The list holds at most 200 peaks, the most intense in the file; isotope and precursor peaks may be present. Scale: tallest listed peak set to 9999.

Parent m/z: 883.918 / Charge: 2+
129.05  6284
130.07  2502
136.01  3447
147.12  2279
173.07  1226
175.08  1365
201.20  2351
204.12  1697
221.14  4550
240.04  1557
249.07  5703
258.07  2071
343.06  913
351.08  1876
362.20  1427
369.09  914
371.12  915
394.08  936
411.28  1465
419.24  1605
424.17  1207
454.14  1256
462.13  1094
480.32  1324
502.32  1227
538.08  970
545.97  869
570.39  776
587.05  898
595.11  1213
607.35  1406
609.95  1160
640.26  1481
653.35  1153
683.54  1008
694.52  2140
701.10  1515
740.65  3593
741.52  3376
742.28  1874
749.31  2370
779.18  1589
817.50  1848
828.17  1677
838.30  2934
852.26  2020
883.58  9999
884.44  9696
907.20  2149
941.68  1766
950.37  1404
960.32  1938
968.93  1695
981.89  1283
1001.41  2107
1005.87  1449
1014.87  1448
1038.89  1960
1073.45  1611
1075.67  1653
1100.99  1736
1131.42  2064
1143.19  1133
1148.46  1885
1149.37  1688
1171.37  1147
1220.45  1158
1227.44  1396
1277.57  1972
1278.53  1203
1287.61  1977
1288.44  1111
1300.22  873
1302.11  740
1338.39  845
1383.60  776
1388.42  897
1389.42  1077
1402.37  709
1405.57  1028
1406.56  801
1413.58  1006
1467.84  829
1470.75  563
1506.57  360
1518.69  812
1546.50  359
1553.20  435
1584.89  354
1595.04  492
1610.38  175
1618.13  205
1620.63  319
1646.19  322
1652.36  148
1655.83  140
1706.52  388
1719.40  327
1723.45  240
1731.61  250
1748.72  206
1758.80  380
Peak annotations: 147.12 = y1, 204.12 = y2, 351.08 = y3, 480.32 = y4, 595.11 = y5, 838.30 = y7, 1001.41 = y8, 1148.46 = y9, 1277.57 = y10, 1405.57 = y11, 1518.69 = y12, 249.07 = b2, 362.20 = b3, 1287.61 = b10, 1620.63 = b13, 129.05 = y1-18, 1131.42 = y9-17, 749.31 = b6-17, 1546.50 = b12-17, 221.14 = a2, 136.01 = Imm-Y, 1149.37 = y9 iso1, 1278.53 = y10 iso1, 1288.44 = b10 iso1, 1406.56 = y11 iso1
ID: TFLQEFYKDDEFGK - 0.99
Elemental formula: C83H115N17O26
Calculated monoisotopic mass: 1765.8199 Da
Explained intensity: 32%
Protein match: DNA replication licensing factor mcm7-B (mcm7-b, Q7ZXB1)
Residues: 14-27
Organism: Xenopus laevis
Order not shown by the fragments: T1-F2, K8-D9

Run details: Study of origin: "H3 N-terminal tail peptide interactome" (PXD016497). Organism(s): Xenopus laevis. Enzymatic digestion was performed using trypsin. Instrument and fragmentation method: Orbitrap Fusion, HCD. MS2 resolution: low (0.5 m/z tolerance).